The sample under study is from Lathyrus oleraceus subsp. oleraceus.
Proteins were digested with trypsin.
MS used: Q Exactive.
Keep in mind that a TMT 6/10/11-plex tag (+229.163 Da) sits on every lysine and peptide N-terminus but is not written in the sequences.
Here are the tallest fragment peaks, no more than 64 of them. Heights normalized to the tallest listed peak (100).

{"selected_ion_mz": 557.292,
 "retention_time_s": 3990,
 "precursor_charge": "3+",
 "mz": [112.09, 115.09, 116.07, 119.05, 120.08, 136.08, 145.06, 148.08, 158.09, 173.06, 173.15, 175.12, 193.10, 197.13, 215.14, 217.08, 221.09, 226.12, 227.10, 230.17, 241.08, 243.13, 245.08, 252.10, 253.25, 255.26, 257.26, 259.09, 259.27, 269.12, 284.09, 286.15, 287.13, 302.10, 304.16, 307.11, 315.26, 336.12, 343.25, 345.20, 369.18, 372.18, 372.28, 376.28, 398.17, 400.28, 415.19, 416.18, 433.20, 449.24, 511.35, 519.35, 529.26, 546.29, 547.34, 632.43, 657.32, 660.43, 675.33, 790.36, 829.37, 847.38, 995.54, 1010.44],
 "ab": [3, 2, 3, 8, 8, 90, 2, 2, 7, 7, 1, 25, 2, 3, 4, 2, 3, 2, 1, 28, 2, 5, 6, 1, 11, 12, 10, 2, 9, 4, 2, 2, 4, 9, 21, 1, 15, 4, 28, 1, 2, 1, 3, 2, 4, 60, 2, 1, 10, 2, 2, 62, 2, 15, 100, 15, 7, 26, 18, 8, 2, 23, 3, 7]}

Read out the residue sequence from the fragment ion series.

The precursor ion at m/z 557.292 carries charge 3+, so its neutral mass is 1668.854 Da.

y ladder, read from the C-terminal end, beginning with water plus a proton (19.018):
y1 175.12: +156.10 = R
y2 304.16: +129.04 = E
y3 433.20: +129.04 = E
y4 546.29: +113.09 = L/I
y5 675.33: +129.04 = E
y6 790.36: +115.03 = D
y7 847.38: +57.02 = G
y8 1010.44: +163.06 = Y
From the last y ion up to MH+: 659.42 = a stretch that the mass alone does not identify

The b ladder begins at 1.007 (a proton) and is read from the N-terminus:
b1 343.25: +342.24 = L/I with the terminal +229.16
b2 400.28: +57.03 = G
b3 547.34: +147.06 = F
b4 660.43: +113.09 = L/I
b ion 995.54: +335.11 = a stretch that the mass alone does not identify

Peptide matched to the spectrum: LGFIYGDELEER, computed mass 1668.856 Da. The steps do not tell L from I, so the letters chosen there are not shown by the ladders.

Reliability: 99%
What each peak is:
- 112.09: immonium R-NH3
- 120.08: immonium F
- 136.08: immonium Y
- 145.06: int GD-CO
- 158.09: y1-NH3
- 173.06: int GD
- 175.12: y1
- 193.10: int YG-CO
- 215.14: int EL-CO
- 217.08: int DE-CO
- 221.09: int YG
- 230.17: tag ion
- 241.08: int EE-H2O
- 243.13: int EL
- 245.08: int DE
- 259.09: int EE
- 284.09: int GDE-H2O
- 286.15: y2-H2O
- 287.13: y2-NH3
- 302.10: int GDE
- 304.16: y2
- 315.26: a1
- 336.12: int YGD
- 343.25: b1
- 372.18: int ELE
- 372.28: a2
- 400.28: b2
- 415.19: y3-H2O
- 416.18: y3-NH3
- 433.20: y3
- 519.35: a3
- 529.26: y4-NH3
- 546.29: y4
- 547.34: b3
- 632.43: a4
- 657.32: y5-H2O
- 660.43: b4
- 675.33: y5
- 790.36: y6
- 829.37: y7-H2O
- 847.38: y7
- 995.54: b7
- 1010.44: y8